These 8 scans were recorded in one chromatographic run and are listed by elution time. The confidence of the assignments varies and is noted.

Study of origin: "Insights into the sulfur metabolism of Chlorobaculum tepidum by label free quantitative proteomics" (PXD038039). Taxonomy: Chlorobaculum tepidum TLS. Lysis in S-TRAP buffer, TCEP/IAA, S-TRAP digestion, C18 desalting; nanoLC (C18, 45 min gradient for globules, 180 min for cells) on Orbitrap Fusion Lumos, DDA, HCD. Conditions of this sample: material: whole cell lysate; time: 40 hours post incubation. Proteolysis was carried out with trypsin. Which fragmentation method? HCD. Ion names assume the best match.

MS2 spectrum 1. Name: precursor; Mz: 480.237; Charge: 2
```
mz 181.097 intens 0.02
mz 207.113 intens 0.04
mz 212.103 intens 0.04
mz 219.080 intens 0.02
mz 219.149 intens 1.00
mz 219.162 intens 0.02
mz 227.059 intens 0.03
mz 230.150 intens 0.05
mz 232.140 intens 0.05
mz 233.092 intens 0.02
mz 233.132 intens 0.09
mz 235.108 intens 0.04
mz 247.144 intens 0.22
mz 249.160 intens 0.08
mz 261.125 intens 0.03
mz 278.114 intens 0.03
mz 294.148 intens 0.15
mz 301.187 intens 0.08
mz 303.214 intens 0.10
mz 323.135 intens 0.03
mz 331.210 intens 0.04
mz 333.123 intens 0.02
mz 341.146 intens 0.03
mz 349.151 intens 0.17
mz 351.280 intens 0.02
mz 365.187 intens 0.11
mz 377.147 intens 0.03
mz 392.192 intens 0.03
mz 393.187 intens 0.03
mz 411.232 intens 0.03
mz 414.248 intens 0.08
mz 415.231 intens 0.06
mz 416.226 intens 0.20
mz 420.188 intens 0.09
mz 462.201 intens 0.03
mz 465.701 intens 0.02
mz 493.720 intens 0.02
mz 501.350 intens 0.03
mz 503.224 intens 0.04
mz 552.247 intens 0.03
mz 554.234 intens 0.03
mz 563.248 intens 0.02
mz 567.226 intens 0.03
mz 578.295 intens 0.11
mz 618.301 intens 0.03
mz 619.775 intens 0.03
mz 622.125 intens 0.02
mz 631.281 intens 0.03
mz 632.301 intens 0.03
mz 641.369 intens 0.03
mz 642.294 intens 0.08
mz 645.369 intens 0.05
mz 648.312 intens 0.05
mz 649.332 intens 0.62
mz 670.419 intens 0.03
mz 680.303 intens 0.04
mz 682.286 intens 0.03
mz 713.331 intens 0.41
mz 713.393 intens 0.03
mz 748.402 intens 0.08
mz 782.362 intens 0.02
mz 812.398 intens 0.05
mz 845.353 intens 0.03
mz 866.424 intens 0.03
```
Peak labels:
294.148 → y_2 +M(ox)K
365.187 → y_3 +A
642.294 → y_5 +YN
713.331 → y_6 +A
812.398 → y_7 +V
247.144 → b_2 +FV
230.150 → y_2-CH4SO
301.187 → y_3-CH4SO
415.231 → y_4-CH4SO
462.201 → y_4-NH3
578.295 → y_5-CH4SO
649.332 → y_6-CH4SO
748.402 → y_7-CH4SO
648.312 → b_6-H2O
219.149 → a_2
207.113 → AY-CO internal
219.080 → AM(ox) internal
235.108 → AY internal
278.114 → YN internal
333.123 → NAM(ox) internal
349.151 → AYN internal
420.188 → AYNA internal
Sequences that fit:
1. FVAYNAM(ox)K (99%)
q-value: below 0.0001 | Source protein: Methyltransferase type 12 (CT1637, Q8KBZ3) | Measured neutral mass: 958.459 Da

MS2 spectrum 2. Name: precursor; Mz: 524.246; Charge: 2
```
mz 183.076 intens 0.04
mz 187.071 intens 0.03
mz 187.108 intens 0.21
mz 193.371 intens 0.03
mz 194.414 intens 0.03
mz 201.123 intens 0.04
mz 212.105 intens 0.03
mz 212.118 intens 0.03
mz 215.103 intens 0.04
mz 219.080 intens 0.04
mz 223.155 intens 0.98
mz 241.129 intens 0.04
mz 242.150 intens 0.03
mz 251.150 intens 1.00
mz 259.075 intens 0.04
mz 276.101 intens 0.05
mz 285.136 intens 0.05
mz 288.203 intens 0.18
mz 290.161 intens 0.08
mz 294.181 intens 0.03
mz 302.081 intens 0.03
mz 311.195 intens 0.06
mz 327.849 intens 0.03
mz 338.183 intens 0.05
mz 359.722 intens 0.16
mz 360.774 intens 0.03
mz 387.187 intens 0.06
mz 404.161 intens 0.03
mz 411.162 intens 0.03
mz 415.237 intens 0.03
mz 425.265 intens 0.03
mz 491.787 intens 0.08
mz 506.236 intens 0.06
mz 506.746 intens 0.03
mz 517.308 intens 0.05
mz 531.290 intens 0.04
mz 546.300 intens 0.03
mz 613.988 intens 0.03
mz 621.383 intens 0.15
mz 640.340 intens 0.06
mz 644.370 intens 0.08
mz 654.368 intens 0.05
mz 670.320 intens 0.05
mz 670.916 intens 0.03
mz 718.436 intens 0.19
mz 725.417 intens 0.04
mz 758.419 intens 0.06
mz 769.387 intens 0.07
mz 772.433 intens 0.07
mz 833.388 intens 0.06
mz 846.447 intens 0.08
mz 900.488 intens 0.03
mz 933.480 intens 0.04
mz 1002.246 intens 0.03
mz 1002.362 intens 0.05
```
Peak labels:
294.181 → y_2 +FK
670.320 → y_5 +M(ox)QT
833.388 → y_6 +Y
215.103 → b_2 +DV
769.387 → y_6-CH4SO
187.108 → a_2
Sequences that fit:
1. DVYM(ox)QTFK (90%)
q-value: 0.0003 | Source protein: HIT family protein (CT0760, Q8KEC9) | Measured neutral mass: 1046.477 Da

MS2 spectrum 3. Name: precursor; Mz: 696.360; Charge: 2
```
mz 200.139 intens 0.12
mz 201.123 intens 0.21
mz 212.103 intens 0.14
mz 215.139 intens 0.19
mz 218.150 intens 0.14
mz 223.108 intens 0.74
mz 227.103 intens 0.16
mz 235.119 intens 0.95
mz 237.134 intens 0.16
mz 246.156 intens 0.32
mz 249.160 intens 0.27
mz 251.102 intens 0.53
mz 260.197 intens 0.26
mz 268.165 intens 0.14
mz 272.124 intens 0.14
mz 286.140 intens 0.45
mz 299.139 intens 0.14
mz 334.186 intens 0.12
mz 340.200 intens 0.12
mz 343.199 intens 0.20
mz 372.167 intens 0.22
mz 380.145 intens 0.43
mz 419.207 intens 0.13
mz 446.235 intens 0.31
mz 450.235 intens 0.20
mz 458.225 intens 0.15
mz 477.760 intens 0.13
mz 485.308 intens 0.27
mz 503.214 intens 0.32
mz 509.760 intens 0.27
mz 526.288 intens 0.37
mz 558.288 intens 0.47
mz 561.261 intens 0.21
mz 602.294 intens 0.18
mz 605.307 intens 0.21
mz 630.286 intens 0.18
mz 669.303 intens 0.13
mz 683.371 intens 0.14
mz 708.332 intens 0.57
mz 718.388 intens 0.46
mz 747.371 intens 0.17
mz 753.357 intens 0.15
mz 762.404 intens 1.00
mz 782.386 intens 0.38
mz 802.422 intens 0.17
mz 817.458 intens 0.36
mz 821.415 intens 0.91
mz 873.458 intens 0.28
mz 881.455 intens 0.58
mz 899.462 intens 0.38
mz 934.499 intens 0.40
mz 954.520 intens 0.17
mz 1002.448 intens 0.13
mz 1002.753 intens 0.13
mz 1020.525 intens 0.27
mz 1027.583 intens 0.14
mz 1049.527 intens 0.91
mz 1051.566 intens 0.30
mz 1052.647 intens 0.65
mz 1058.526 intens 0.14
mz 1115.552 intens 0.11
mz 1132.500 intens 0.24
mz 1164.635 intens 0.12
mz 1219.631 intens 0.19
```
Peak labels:
246.156 → y_2 +AR
446.235 → y_4 +AE
561.261 → y_5 +D
708.332 → y_6 +F
821.415 → y_7 +L
934.499 → y_8 +I
1049.527 → y_9 +D
343.199 → b_3 +(ac)-TAK
458.225 → b_4 +D
334.186 → b_6-NH3^2+
272.124 → AEA internal
Sequences that fit:
1. (ac)-TAKDILFDAEAR (70%)
2. TAK(ac)DILFDAEAR (30%)
The fragments leave the site open.
Source protein: Chaperonin GroEL (groEL, Q8KF02) | Measured neutral mass: 1390.705 Da

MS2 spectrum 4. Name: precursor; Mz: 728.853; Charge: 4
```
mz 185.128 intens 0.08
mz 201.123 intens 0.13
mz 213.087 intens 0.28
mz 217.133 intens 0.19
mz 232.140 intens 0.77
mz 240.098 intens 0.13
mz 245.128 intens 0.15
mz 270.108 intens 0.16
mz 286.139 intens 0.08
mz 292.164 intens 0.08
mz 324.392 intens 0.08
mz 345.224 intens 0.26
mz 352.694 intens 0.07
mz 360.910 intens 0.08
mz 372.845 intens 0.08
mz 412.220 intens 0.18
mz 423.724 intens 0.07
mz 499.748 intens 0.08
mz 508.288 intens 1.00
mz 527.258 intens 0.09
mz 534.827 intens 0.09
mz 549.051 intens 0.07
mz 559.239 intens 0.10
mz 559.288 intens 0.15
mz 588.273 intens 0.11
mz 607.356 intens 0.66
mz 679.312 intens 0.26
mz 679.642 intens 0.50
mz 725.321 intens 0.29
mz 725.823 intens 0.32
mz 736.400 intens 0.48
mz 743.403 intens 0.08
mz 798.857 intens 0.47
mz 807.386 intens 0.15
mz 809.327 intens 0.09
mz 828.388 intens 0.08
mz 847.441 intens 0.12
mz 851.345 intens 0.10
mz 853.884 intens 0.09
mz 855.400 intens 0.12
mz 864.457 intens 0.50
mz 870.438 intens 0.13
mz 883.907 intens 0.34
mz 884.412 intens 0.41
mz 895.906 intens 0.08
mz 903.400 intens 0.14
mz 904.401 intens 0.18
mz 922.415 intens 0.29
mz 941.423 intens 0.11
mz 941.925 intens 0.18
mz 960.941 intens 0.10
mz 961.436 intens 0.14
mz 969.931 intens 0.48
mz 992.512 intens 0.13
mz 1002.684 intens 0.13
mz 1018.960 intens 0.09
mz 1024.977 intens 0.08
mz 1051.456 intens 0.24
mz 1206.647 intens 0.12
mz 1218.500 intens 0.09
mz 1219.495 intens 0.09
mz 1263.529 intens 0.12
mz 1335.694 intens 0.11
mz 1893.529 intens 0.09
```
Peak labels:
232.140 → y_2 +GR
345.224 → y_3 +L
508.288 → y_4 +Y
607.356 → y_5 +V
736.400 → y_6 +E
864.457 → y_7 +Q
992.512 → y_8 +Q
1206.647 → y_10 +TI
1335.694 → y_11 +E
201.123 → b_2 +LS
807.386 → b_7
922.415 → b_8 +D
1051.456 → b_9 +E
1263.529 → b_11 +PD
853.884 → b_14^2+ +WKE
904.401 → b_15^2+ +T
960.941 → b_16^2+ +I
1024.977 → b_17^2+ +Q
423.724 → y_7-H2O^2+
213.087 → PD internal
292.164 → YK internal
527.258 → PDWK internal
961.436 → b_16^2+ isotope
Sequences that fit:
1. LSYKDEADEPDWKETIQQEVYLGR (99%)
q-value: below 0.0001 | Source protein: DNA-directed RNA polymerase subunit beta (rpoB, Q8KG15) | Measured neutral mass: 2911.383 Da

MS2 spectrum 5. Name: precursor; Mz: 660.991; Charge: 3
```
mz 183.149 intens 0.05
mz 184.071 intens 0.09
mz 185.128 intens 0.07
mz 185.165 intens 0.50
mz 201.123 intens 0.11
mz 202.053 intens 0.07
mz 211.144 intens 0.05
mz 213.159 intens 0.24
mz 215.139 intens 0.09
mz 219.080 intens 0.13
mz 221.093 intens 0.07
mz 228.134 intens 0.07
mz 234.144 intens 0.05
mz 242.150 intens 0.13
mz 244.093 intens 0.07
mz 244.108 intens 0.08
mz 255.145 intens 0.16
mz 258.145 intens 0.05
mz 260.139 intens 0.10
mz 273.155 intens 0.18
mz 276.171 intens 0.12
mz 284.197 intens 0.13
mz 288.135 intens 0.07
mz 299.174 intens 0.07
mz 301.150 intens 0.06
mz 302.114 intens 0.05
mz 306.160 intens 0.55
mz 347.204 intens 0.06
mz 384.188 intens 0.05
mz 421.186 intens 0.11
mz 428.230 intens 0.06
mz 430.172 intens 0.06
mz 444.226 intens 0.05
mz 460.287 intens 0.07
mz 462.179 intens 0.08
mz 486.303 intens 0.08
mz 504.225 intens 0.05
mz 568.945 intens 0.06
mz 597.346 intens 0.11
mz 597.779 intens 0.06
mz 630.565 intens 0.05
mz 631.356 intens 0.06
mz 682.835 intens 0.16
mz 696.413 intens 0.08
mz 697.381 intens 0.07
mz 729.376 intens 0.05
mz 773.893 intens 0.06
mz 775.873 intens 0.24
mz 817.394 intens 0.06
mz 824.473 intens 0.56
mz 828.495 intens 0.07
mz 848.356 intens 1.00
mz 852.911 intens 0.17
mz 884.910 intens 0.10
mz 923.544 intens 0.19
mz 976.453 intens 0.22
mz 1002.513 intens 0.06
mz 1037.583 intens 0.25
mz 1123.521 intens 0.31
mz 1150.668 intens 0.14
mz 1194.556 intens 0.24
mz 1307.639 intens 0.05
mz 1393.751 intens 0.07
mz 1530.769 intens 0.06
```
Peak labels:
306.160 → y_2 +MR
421.186 → y_3 +D
848.356 → y_7
976.453 → y_8 +K
1123.521 → y_9 +F
1194.556 → y_10 +A
597.779 → y_10^2+
1307.639 → y_11 +L
682.835 → y_12^2+ +G
775.873 → y_13^2+ +W
884.910 → y_15^2+ +AM(ox)
213.159 → b_2 +VI
284.197 → b_3 +A
852.911 → y_15-CH4SO^2+
185.165 → a_2
185.128 → IA internal
219.080 → AM(ox) internal
242.150 → GLA internal
244.108 → WG internal
276.171 → FK internal
428.230 → WGLA internal
462.179 → AM(ox)WG internal
504.225 → M(ox)WGL internal
Sequences that fit:
1. VIAM(ox)WGLAFKPNTDDMR (99%)
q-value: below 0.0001 | Source protein: UDP-glucose 6-dehydrogenase (CT1177, Q8KD77) | Measured neutral mass: 1979.951 Da
Likely interfering peptide: GSGVTWDQLNVGAVHLTAR/3 at m/z 661.01, with b_4 301.150, y_3 347.204, y_4 460.287, y_5 597.346, y_6 696.413, y_8 824.473, y_9 923.544, y_10 1037.583, y_11 1150.668, y_13 1393.751

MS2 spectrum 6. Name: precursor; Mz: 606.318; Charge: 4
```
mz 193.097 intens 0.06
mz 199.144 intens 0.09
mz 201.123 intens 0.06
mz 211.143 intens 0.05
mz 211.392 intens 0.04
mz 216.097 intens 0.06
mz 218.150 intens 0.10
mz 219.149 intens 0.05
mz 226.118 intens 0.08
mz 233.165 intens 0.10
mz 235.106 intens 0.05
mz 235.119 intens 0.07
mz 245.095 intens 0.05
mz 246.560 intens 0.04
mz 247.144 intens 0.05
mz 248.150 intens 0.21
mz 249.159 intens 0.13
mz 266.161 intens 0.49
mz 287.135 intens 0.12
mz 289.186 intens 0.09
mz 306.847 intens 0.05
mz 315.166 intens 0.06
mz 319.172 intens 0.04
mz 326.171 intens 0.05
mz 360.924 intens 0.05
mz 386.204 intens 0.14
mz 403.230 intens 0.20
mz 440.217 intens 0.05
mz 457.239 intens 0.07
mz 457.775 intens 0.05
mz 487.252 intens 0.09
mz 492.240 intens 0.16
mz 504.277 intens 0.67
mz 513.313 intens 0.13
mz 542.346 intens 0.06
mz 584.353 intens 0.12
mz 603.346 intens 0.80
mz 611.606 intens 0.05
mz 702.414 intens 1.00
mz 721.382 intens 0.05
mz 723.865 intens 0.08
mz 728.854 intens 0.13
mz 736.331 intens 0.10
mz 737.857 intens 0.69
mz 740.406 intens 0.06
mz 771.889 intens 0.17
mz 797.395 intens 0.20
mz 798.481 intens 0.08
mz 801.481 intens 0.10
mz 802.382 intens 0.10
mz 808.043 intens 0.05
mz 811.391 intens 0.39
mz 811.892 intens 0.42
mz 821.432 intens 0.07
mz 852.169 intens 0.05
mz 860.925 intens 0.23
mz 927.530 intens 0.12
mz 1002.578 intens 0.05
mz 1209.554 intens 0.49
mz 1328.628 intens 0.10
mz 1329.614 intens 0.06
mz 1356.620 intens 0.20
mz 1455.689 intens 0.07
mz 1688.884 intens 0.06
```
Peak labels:
218.150 → y_2 +AK
289.186 → y_3 +A
403.230 → y_4 +N
504.277 → y_5 +T
603.346 → y_6 +V
702.414 → y_7 +V
801.481 → y_8 +V
266.161 → b_2 +HK
487.252 → b_8^2+
737.857 → b_13^2+
492.240 → b_13^3+
811.391 → b_14^2+ +F
860.925 → b_15^2+ +V
201.123 → y_2-NH3
386.204 → y_4-NH3
248.150 → b_2-H2O
721.382 → b_6-H2O
728.854 → b_13-H2O^2+
802.382 → b_14-H2O^2+
199.144 → VV internal
216.097 → TN internal
219.149 → FV-CO internal
226.118 → PQ internal
235.119 → PH internal
247.144 → FV internal
287.135 → TNA internal
315.166 → VTN internal
811.892 → b_14^2+ isotope
Sequences that fit:
1. HKPQFTPHIDTGDFVVVTNAAK (90%)
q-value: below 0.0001 | Source protein: Large ribosomal subunit protein uL13 (rplM, Q8KBK4) | Measured neutral mass: 2421.243 Da

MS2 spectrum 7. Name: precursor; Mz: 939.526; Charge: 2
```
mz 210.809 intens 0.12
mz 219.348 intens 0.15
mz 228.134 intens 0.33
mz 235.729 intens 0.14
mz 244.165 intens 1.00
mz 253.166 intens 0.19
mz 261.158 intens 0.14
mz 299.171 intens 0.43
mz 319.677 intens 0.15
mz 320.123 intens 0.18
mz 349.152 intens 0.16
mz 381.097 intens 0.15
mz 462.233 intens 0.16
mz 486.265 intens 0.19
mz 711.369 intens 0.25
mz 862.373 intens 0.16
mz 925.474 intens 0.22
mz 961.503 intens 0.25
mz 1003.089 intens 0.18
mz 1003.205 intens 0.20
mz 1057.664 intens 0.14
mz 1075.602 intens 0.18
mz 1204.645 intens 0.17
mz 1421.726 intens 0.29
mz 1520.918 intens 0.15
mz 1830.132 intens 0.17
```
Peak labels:
244.165 → y_2 +PK
1075.602 → y_9
1204.645 → y_10 +E
228.134 → b_3 +GGI
299.171 → b_4 +A
462.233 → b_5 +Y
Sequences that fit:
1. GGIAYVLEKEYGIQIPK (90%)
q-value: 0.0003 | Source protein: 2-isopropylmalate synthase (leuA-2, Q8KAP9) | Measured neutral mass: 1877.037 Da

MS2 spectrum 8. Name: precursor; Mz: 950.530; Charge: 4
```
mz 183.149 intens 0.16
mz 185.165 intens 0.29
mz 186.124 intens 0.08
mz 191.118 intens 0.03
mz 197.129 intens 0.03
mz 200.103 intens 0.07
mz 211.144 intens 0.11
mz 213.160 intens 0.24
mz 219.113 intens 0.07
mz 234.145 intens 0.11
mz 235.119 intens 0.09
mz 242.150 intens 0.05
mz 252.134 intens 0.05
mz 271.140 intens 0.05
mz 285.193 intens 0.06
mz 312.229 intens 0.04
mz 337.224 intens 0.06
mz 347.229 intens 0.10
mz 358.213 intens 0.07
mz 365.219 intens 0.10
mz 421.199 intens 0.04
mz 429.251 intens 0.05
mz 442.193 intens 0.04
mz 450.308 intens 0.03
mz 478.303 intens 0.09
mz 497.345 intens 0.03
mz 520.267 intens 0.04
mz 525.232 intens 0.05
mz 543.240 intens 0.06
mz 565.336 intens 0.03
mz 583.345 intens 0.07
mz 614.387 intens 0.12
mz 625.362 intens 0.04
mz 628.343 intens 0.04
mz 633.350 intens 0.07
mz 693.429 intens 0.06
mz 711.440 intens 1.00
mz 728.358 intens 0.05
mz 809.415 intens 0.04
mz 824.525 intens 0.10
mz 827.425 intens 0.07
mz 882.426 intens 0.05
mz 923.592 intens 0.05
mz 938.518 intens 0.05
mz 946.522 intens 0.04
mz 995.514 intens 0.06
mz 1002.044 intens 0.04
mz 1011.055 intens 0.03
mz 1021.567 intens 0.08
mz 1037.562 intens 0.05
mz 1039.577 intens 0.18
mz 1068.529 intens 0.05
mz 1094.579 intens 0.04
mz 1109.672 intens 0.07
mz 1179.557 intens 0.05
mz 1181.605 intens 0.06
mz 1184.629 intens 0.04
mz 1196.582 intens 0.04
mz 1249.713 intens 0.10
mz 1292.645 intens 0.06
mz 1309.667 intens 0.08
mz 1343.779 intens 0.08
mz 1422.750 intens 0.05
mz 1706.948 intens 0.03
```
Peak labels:
234.145 → y_2 +SK
347.229 → y_3 +L
614.387 → y_6 +PGI
711.440 → y_7 +P
824.525 → y_8 +I
923.592 → y_9 +V
1109.672 → y_10 +W
1343.779 → y_12 +PH
946.522 → y_17^2+
213.160 → b_2 +VI
312.229 → b_3 +V
497.345 → b_5 +GK
1039.577 → b_10
1249.713 → b_12 +PI
625.362 → b_12^2+
693.429 → y_7-H2O
1002.044 → y_18-NH3^2+
1021.567 → b_10-H2O
185.165 → a_2
183.149 → PI-CO internal
186.124 → GK internal
191.118 → FA-CO internal
200.103 → AQ internal
211.144 → PI internal
219.113 → FA internal
235.119 → PH internal
242.150 → QI internal
252.134 → PPG internal
271.140 → AAQ internal
285.193 → VGK internal
358.213 → PIF internal
365.219 → IPPG internal
421.199 → PHW internal
429.251 → PIFA internal
442.193 → PDTQ internal
478.303 → PPGIL internal
520.267 → PHWV internal
543.240 → PDTQT internal
565.336 → PPGILS internal
628.343 → PIFAAQ internal
633.350 → PHWVI internal
Sequences that fit:
1. VIVGKPDTQTPIFAAQIQSVTFNPHWVIPPGILSK (90%)
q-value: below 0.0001 | Source protein: L,D-TPase catalytic domain-containing protein (CT1862, Q8KBC7) | Measured neutral mass: 3798.091 Da